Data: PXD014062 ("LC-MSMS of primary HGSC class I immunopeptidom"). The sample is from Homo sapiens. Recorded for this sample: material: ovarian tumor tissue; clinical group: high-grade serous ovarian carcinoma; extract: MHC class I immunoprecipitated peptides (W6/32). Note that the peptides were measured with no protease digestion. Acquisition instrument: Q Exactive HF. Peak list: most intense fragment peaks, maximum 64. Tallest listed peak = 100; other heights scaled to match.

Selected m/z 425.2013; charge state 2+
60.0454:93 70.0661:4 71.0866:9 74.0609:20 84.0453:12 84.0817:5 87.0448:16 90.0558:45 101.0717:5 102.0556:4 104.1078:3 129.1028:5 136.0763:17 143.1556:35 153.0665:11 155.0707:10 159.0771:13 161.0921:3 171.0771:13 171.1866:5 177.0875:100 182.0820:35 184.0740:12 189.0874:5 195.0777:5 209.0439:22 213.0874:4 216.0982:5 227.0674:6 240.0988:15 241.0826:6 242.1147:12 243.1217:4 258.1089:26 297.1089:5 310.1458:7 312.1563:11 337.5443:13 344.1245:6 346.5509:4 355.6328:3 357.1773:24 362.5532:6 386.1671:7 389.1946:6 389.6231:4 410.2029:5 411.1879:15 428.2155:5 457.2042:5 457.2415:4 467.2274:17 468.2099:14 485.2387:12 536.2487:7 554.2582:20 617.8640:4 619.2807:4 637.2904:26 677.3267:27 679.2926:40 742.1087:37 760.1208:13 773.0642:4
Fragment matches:
* 90.0558 = y1 +A
* 177.0875 = y2 +S
* 258.1089 = b2 +QE
* 357.1773 = b3 +V
* 428.2155 = b4 +A
* 485.2387 = b5 +G
* 159.0771 = y2-H2O
* 240.0988 = b2-H2O
* 241.0826 = b2-NH3
* 410.2029 = b4-H2O
* 411.1879 = b4-NH3
* 467.2274 = b5-H2O
* 468.2099 = b5-NH3
* 554.2582 = b6-H2O
* 101.0717 = a1
* 457.2415 = a5
* 216.0982 = AGS internal
* 60.0454 = immonium S
* 74.0609 = immonium T
* 84.0453 = immonium E-H2O
* 102.0556 = immonium E
Call: QEVAGSTSA
Posterior probability: 0.99
Explained intensity: 49%
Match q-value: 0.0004
From protein: UPF0688 protein C1orf174 (C1orf174, Q8IYL3)
Residues: 30-38
Protein's organism: Homo sapiens
Order not shown by the fragments: Q1-E2, S6-T7